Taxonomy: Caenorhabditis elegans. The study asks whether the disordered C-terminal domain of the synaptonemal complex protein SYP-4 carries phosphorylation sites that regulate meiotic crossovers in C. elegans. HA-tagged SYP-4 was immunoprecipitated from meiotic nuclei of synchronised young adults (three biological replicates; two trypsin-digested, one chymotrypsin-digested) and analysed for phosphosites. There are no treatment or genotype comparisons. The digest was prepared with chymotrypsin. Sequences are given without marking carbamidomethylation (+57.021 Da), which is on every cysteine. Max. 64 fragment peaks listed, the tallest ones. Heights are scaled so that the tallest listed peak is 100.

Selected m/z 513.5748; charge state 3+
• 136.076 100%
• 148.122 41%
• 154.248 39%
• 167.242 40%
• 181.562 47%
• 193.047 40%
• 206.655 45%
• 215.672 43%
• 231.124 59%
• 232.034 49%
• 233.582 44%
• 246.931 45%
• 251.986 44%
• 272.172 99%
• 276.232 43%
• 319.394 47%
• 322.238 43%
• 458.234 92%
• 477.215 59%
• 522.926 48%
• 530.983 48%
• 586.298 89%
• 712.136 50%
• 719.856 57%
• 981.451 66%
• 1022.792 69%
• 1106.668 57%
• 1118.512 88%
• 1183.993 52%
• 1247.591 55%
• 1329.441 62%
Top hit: YEKHGNSHQGEPR [0.90]
PTMs: none; Matched intensity: 34%; Bond coverage: 5 of 12; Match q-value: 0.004; Specificity: one end was not made by the enzyme
Fragment ions:
136.076	imm Y
272.172	y2
458.234	y4
586.298	y5
1118.512	y10
981.451	y9
477.215	b8 2+